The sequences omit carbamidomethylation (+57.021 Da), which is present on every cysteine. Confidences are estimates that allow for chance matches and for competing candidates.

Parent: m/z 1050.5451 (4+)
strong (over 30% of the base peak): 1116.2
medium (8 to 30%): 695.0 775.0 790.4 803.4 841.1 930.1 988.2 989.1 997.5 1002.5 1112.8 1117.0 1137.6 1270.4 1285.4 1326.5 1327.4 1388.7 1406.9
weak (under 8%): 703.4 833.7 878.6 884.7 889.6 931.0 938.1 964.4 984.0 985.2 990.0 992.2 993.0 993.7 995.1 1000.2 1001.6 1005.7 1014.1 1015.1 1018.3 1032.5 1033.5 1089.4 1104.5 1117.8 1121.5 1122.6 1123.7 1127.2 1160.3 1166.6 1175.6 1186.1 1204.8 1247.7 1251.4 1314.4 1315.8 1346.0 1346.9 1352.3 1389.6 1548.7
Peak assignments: 790.4 y7, 889.6 y8, 1089.4 y10, 1388.7 y13, 695.0 y13++, 1548.7 y14, 775.0 y14++, 993.7 b9, 1326.5 b24++, 1137.6 b31+++, 1112.8 b20++ or y20++, 1389.6 y13 isotope
Candidate: DTIIKPLLVEPEGLEKEATFNSLLCPSDAEVSDQLSLK (90%)
Formula: C185H304N44O64S
Mass error: -2.2 ppm
Cleavages seen: 6 of 37
Organism: Equus caballus
Observed mass: 4198.151 Da
Order taken from the database: D1-V9, E10-L24, P26-D28, A29-E30, S32-K38

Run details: Taxon: Equus caballus. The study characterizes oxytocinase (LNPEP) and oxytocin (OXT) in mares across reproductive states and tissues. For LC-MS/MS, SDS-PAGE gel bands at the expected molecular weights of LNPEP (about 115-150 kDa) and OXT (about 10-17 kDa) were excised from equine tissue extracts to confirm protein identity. Proteolysis: trypsin. Instrument used: Orbitrap Fusion. Low-resolution MS/MS; allow 0.5 m/z on fragment masses.